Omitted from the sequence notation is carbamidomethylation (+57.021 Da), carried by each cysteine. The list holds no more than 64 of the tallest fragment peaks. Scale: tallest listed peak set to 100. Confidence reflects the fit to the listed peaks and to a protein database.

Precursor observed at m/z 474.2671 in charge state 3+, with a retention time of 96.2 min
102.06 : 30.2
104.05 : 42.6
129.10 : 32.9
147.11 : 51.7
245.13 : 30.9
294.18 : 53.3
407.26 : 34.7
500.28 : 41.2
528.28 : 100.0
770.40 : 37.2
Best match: ERELLEMLLFK 0.99
Molecular formula: C65H109N15O18S
Theoretical neutral mass: 1419.7796 Da
Mass error: -0.1 ppm
Explained intensity: 100%
Bonds covered: 5 of 10
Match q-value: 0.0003
Fragment ions:
102.06 : 30.2 [a1+]
104.05 : 42.6 [imm. M]
129.10 : 32.9 [y1-H2O+]
147.11 : 51.7 [y1+]
245.13 : 30.9 [int. ML]
294.18 : 53.3 [y2+]
407.26 : 34.7 [y3+]
500.28 : 41.2 [a4+]
528.28 : 100.0 [b4+]
770.40 : 37.2 [b6+]

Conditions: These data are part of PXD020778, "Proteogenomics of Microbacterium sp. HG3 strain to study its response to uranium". Sample origin: Microbacterium sp. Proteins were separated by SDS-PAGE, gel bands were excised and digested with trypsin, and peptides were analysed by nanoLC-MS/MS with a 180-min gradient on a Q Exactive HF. The sample: strain: HG3. The proteins were cleaved with trypsin. Measurements were performed with Q Exactive HF as the instrument.